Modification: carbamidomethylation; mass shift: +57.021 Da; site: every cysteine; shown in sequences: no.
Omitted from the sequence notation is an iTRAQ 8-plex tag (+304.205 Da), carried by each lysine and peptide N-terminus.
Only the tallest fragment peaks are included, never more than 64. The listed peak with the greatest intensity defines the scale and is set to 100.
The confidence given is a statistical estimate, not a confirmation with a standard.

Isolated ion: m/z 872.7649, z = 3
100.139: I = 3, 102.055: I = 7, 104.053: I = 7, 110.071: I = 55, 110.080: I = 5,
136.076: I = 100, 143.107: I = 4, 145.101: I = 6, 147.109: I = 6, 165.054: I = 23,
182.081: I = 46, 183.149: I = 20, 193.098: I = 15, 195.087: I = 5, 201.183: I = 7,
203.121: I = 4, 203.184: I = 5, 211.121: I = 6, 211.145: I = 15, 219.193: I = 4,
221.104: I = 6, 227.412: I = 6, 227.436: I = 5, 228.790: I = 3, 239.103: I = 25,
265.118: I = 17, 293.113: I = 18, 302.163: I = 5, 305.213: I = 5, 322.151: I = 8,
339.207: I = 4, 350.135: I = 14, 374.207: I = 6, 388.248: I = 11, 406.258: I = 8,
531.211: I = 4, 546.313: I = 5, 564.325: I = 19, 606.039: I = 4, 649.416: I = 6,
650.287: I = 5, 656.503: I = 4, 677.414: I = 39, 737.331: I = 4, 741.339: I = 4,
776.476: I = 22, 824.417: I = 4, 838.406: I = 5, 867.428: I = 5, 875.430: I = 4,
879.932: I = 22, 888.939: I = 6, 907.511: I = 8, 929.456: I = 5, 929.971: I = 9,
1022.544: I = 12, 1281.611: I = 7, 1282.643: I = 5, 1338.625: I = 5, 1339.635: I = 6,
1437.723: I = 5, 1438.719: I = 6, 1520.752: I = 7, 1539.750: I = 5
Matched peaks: imm(E) 102.06, imm(M) 104.05, imm(H) 110.07, imm(Y) 136.08, y1 182.08, internal PI-CO 183.15, internal PI 211.15, y2 239.10, internal YE-CO 265.12, internal YE 293.11, whole tag 305.21, y3-H2O 350.14, internal PIY 374.21, b1 406.26, y4 531.21, b3-H2O 546.31, b3 564.33, a4 649.42, b4 677.41, y6 741.34, b5 776.48, b14²⁺ 838.41, b15-H2O²⁺ 879.93, b15²⁺ 888.94, b6 907.51, b16-H2O²⁺ 929.46, b7 1022.54, b10 1281.61, b11 1338.63, b11 iso1 1339.64, b12 1437.72, b12 iso1 1438.72, b13-H2O 1520.75
First choice: TTGIVMDSGDGVTHTVPIYEGY 99%
Modifications: only the fixed ones; Elemental formula: C108[13C]7H178N27[15N]O39S; Precursor error: -0.1 ppm; Bonds covered: 15 of 21; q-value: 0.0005; Measured neutral mass: 2615.273 Da; Specificity: one end was not made by the enzyme

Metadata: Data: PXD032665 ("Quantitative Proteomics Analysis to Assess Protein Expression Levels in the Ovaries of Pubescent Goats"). Biological source: Capra hircus. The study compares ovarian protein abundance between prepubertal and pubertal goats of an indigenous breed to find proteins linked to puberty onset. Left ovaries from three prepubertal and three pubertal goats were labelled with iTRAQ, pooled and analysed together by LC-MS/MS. Experimental condition: strain: Anhui white goat; material: ovary; itraq mix: prepubertal and pubertal ovaries. The protease here was trypsin. The data come from Q Exactive HF.